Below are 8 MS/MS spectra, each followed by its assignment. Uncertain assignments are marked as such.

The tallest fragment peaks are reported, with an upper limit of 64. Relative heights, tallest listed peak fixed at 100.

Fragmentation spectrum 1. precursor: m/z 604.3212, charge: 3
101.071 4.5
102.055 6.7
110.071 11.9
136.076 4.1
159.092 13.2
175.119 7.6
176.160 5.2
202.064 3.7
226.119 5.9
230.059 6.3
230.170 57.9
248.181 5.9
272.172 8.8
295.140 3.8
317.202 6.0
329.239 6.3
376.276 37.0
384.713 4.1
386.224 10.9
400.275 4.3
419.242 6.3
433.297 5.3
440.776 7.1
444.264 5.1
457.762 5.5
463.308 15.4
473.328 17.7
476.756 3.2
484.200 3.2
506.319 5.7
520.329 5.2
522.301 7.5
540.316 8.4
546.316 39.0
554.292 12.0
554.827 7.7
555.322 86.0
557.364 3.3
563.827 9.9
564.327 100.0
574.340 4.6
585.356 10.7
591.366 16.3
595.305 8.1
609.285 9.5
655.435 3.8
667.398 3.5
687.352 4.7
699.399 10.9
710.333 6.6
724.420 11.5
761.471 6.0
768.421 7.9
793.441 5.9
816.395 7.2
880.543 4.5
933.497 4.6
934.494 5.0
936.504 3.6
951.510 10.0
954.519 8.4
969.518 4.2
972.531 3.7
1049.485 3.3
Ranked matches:
* (tmt)-VAGQNS(ph)PSGIQSK(tmt): 98%
Calculated monoisotopic mass: 1809.9392 Da | Matched intensity: 25% | Bonds covered: 8 of 12 | Neutral mass: 1809.942 Da
Peak identities: 101.071 -> imm(Q) | 230.170 -> intact tag | 329.239 -> b1 | 376.276 -> y1 | 400.275 -> b2 | 463.308 -> y2 | 557.364 -> a4 | 574.340 -> y3-NH3 | 585.356 -> b4 | 591.366 -> y3 | 699.399 -> b5 | 761.471 -> y5 | 768.421 -> b6-H3PO4

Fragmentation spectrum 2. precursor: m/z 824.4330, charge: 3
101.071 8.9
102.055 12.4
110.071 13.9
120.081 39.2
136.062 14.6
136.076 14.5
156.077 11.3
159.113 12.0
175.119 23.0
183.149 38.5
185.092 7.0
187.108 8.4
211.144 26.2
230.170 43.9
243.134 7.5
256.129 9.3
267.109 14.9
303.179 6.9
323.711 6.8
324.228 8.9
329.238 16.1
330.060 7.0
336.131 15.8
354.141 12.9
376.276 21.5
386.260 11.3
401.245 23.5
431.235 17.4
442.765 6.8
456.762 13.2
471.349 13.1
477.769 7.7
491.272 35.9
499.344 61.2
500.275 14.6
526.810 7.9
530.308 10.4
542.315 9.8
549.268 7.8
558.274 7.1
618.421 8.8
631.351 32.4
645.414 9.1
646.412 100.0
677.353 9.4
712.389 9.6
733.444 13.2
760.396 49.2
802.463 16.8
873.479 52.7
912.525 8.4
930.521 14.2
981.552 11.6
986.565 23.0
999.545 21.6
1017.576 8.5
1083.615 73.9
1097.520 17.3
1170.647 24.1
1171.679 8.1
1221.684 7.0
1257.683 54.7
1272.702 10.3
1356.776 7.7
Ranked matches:
* (tmt)-VGIFSS(ph)QSVSSPLLETVQQR: 95%
Calculated monoisotopic mass: 2470.2672 Da | Matched intensity: 70% | Bonds covered: 16 of 19 | From protein: Serine/arginine repetitive matrix 2 (Srrm2, A0A8I6A2Y2) | Neutral mass: 2470.277 Da
Peak identities: 101.071 -> imm(Q) | 102.055 -> imm(E) | 120.081 -> imm(F) | 159.113 -> SV-CO internal | 175.119 -> y1 | 183.149 -> PL-CO internal | 185.092 -> SP internal | 187.108 -> SV internal | 211.144 -> PL internal | 230.170 -> intact tag | 243.134 -> LE internal | 303.179 -> y2 | 324.228 -> PLL internal | 329.238 -> b1 | 386.260 -> b2 | 431.235 -> y3 | 471.349 -> a3 | 499.344 -> b3 | 530.308 -> y4 | 542.315 -> y9²⁺ | 618.421 -> a4 | 631.351 -> y5 | 646.412 -> b4 | 733.444 -> b5 | 760.396 -> y6 | 802.463 -> b6-H3PO4 | 873.479 -> y7 | 930.521 -> b7-H3PO4 | 986.565 -> y8 | 1083.615 -> y9 | 1097.520 -> b8-H2O | 1170.647 -> y10 | 1257.683 -> y11

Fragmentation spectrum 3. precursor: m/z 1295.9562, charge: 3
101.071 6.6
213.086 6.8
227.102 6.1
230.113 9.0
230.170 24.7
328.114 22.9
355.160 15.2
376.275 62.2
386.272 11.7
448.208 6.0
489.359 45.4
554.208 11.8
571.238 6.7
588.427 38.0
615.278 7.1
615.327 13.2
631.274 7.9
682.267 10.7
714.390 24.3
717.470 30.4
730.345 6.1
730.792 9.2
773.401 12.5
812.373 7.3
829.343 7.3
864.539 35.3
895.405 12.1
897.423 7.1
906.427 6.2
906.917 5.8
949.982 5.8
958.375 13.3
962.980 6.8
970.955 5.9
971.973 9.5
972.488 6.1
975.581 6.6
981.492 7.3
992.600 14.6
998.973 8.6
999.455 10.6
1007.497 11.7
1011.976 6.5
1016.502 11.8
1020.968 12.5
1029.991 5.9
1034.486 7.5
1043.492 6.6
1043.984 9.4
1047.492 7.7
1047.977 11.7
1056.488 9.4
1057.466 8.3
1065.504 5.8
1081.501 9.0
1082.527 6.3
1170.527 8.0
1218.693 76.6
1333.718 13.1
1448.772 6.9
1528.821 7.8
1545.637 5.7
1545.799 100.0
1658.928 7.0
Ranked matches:
* (tmt)-RC(cam)S(ph)VT(ph)SVESTVSSGTQTAIPDDPEQFEVIK(tmt): 55%
* (tmt)-RC(cam)S(ph)VTSVESTVS(ph)SGTQTAIPDDPEQFEVIK(tmt): 10%
* (tmt)-RC(cam)S(ph)VTSVESTVSS(ph)GTQTAIPDDPEQFEVIK(tmt): 10%
* (tmt)-RC(cam)S(ph)VTS(ph)VESTVSSGTQTAIPDDPEQFEVIK(tmt): 5%
* something else: 20%
Same sequence; the site is what is uncertain.
Neutral mass: 3884.847 Da
Peak identities for the leading candidate: 101.071 -> imm(Q) | 213.086 -> PD internal | 227.102 -> PE internal | 230.113 -> TQ internal | 230.170 -> intact tag | 328.114 -> PDD internal | 355.160 -> PEQ internal | 376.275 -> y1 | 386.272 -> b1 | 448.208 -> b5-H3PO4²⁺ | 489.359 -> y2 | 554.208 -> PDDPE internal | 588.427 -> y3 | 615.327 -> b3-H3PO4 | 631.274 -> PEQFE internal | 682.267 -> PDDPEQ internal | 714.390 -> b4-H3PO4 | 717.470 -> y4 | 730.345 -> PEQFEV internal | 773.401 -> y11²⁺ | 812.373 -> b4 | 864.539 -> y5 | 895.405 -> b5-H3PO4 | 992.600 -> y6 | 1081.501 -> b7-H3PO4 | 1218.693 -> y8 | 1333.718 -> y9 | 1545.799 -> y11

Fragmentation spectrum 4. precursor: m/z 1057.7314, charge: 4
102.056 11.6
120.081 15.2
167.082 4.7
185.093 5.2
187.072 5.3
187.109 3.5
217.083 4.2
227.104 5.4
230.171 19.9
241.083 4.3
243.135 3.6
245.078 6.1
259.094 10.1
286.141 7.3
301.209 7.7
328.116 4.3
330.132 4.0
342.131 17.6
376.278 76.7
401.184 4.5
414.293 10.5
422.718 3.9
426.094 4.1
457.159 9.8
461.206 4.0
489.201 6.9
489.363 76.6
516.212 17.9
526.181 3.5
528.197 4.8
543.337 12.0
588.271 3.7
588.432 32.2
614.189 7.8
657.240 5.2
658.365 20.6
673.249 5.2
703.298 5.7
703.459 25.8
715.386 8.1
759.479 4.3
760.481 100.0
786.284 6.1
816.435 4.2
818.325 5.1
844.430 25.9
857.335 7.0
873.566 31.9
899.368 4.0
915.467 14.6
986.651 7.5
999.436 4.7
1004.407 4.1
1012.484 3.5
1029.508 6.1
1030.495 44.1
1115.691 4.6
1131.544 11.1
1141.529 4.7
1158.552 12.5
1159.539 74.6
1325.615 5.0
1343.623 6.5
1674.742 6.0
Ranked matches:
* (tmt)-ALENGEADEPS(ph)FS(ph)DPEDFVDDVSEEELLGDVLK(tmt): 35%
* (tmt)-ALENGEADEPS(ph)FSDPEDFVDDVS(ph)EEELLGDVLK(tmt): 30%
* (tmt)-ALENGEADEPSFS(ph)DPEDFVDDVS(ph)EEELLGDVLK(tmt): 25%
Same sequence; the site is what is uncertain.
From protein: Eukaryotic translation initiation factor 3 subunit B (Eif3b, Q4G061) | Neutral mass: 4226.896 Da
Peak identities for the leading candidate: 102.056 -> imm(E) | 120.081 -> imm(F) | 187.072 -> GE internal | 187.109 -> VS internal | 217.083 -> SE internal | 227.104 -> EP internal | 230.171 -> intact tag | 241.083 -> EE-H2O internal | 243.135 -> LE internal | 245.078 -> DE internal | 259.094 -> EE internal | 286.141 -> LGD internal | 301.209 -> b1 | 330.132 -> VDD internal | 342.131 -> DEP internal | 376.278 -> y1 | 414.293 -> b2 | 457.159 -> DPED internal | 489.201 -> PEDF internal | 489.363 -> y2 | 543.337 -> b3 | 588.271 -> PEDFV internal | 588.432 -> y3 | 703.298 -> PEDFVD internal | 703.459 -> y4 | 760.481 -> y5 | 873.566 -> y6 | 986.651 -> y7 | 1012.484 -> b8-NH3 | 1029.508 -> b8 | 1115.691 -> y8 | 1141.529 -> b9-NH3 | 1158.552 -> b9

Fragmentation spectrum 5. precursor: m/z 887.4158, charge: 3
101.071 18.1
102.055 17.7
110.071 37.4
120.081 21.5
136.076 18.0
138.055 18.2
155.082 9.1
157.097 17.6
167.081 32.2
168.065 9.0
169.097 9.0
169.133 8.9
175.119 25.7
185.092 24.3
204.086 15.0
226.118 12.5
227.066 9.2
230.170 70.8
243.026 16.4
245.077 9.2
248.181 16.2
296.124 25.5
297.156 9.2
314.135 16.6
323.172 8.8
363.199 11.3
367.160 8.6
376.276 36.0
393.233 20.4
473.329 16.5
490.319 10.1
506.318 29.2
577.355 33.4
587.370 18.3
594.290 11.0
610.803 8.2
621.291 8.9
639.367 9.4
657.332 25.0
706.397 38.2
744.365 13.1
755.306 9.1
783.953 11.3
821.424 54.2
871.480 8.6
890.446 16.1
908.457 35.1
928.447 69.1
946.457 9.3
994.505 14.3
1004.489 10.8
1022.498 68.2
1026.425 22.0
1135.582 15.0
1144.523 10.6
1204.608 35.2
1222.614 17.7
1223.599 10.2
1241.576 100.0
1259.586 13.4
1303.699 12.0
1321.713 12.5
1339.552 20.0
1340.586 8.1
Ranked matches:
* (tmt)-YLAEDSNISVPSEPSSPQS(ph)STR: 90%
Calculated monoisotopic mass: 2659.2217 Da | Matched intensity: 72% | Bonds covered: 14 of 21 | Neutral mass: 2659.226 Da
Peak identities: 101.071 -> imm(Q) | 102.055 -> imm(E) | 136.076 -> imm(Y) | 157.097 -> PS-CO internal | 167.081 -> PS-H2O internal | 175.119 -> y1 | 185.092 -> PS internal | 226.118 -> PQ internal | 227.066 -> ED-H2O internal | 230.170 -> intact tag | 245.077 -> ED internal | 296.124 -> PSE-H2O internal | 314.135 -> PSE internal | 363.199 -> y3 | 393.233 -> b1 | 506.318 -> b2 | 577.355 -> b3 | 621.291 -> y12-H3PO4²⁺ | 657.332 -> y6-H3PO4 | 706.397 -> b4 | 744.365 -> y7-H3PO4 | 755.306 -> y6 | 821.424 -> b5 | 890.446 -> b6-H2O | 908.457 -> b6 | 928.447 -> y9-H3PO4 | 994.505 -> a7 | 1004.489 -> b7-H2O | 1022.498 -> b7 | 1026.425 -> y9 | 1135.582 -> b8 | 1144.523 -> y11-H3PO4 | 1204.608 -> b9-H2O | 1222.614 -> b9 | 1241.576 -> y12-H3PO4 | 1339.552 -> y12

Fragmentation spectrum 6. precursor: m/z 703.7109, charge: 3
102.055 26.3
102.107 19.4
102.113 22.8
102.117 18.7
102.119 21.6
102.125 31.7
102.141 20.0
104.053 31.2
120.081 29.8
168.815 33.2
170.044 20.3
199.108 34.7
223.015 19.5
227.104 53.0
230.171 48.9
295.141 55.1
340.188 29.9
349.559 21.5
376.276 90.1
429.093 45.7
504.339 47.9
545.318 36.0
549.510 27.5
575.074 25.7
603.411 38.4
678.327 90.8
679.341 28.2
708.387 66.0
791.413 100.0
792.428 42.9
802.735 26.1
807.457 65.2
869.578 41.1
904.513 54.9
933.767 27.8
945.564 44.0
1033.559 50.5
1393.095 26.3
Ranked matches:
* (tmt)-DFADILMEPTLEEK(tmt): 90%
Calculated monoisotopic mass: 2108.1117 Da | Matched intensity: 34% | Bonds covered: 5 of 13 | From protein: Midasin (Mdn1, A0A0G2K9L9) | Neutral mass: 2108.111 Da
Peak identities: 102.055 -> imm(E) | 104.053 -> imm(M) | 120.081 -> imm(F) | 230.171 -> intact tag | 376.276 -> y1 | 678.327 -> b4 | 791.413 -> b5 | 904.513 -> b6 | 945.564 -> y6

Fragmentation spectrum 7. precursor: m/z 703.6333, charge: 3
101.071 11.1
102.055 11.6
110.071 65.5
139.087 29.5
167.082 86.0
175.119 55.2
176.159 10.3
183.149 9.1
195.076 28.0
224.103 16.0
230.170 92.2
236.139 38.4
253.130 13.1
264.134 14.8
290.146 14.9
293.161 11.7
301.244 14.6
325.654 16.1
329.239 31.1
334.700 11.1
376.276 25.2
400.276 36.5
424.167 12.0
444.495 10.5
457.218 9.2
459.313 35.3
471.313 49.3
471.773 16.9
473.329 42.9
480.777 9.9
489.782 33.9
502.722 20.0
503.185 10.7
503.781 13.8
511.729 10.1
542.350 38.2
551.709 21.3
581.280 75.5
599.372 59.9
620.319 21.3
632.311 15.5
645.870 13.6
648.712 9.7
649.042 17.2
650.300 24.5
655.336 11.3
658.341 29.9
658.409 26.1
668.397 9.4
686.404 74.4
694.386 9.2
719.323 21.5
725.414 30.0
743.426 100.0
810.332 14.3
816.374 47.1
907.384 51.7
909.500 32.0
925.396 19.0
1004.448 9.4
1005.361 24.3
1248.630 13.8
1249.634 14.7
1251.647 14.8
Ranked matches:
* (tmt)-VAAAGSGPS(ph)PPC(cam)S(ph)PGHDR: 99%
Calculated monoisotopic mass: 2107.8751 Da | Matched intensity: 56% | Bonds covered: 12 of 17 | From protein: Phosphatidylinositol 4-kinase type 2-alpha (Pi4k2a, Q99M64) | Neutral mass: 2107.878 Da
Peak identities: 110.071 -> imm(H) | 175.119 -> y1 | 230.170 -> intact tag | 290.146 -> y2 | 301.244 -> a1 | 325.654 -> y6-H3PO4²⁺ | 329.239 -> b1 | 400.276 -> b2 | 471.313 -> b3 | 502.722 -> y9-H3PO4²⁺ | 503.185 -> y8²⁺ | 542.350 -> b4 | 551.709 -> y9²⁺ | 581.280 -> y5 | 599.372 -> b5 | 650.300 -> y6-H3PO4 | 658.409 -> a6 | 668.397 -> b6-H2O | 686.404 -> b6 | 725.414 -> b7-H2O | 743.426 -> b7 | 810.332 -> y7-H3PO4 | 907.384 -> y8-H3PO4 | 909.500 -> b9-H3PO4 | 1005.361 -> y8

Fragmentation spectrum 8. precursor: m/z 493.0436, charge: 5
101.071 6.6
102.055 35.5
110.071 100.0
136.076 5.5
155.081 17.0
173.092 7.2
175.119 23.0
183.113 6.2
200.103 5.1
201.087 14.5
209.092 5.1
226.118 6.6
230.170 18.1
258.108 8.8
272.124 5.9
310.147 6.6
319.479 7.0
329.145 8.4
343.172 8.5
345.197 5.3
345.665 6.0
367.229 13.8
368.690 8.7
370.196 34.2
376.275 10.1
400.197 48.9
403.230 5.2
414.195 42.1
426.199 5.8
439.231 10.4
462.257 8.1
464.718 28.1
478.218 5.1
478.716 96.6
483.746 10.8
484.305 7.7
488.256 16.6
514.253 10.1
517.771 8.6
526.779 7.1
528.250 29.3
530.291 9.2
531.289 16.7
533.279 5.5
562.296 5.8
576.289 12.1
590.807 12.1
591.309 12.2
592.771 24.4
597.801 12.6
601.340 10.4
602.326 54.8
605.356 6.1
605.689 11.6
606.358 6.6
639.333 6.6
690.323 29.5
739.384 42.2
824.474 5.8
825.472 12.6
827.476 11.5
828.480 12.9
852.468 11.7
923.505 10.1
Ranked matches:
* (tmt)-HYC(cam)HEVEPGAEALHAQVER: 99%
Calculated monoisotopic mass: 2460.1807 Da | Matched intensity: 72% | Bonds covered: 17 of 18 | From protein: Myb-binding protein 1A (Mybbp1a, O35821) | Neutral mass: 2460.182 Da
Peak identities: 101.071 -> imm(Q) | 102.055 -> imm(E) | 110.071 -> imm(H) | 136.076 -> imm(Y) | 155.081 -> PG internal | 173.092 -> AE-CO internal | 175.119 -> y1 | 200.103 -> AQ internal | 201.087 -> AE internal | 226.118 -> PGA internal | 230.170 -> intact tag | 258.108 -> GAE internal | 272.124 -> AEA internal | 319.479 -> b5³⁺ | 329.145 -> GAEA internal | 345.665 -> b3²⁺ | 367.229 -> b1 | 370.196 -> y6²⁺ | 403.230 -> y3 | 414.195 -> b4²⁺ | 426.199 -> PGAEA internal | 462.257 -> y8²⁺ | 478.716 -> b5²⁺ | 517.771 -> y9-H2O²⁺ | 526.779 -> y9²⁺ | 528.250 -> b6²⁺ | 530.291 -> b2 | 531.289 -> y4 | 562.296 -> y10²⁺ | 590.807 -> y11²⁺ | 591.309 -> y11²⁺ 13C | 592.771 -> b7²⁺ | 602.326 -> y5 | 639.333 -> y12²⁺ | 690.323 -> b3 | 739.384 -> y6 | 852.468 -> y7 | 923.505 -> y8

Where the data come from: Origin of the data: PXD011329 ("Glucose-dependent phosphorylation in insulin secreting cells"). organism=Rattus norvegicus. Peptides were produced with trypsin as the protease. Mass spectrometer: LTQ Orbitrap Elite.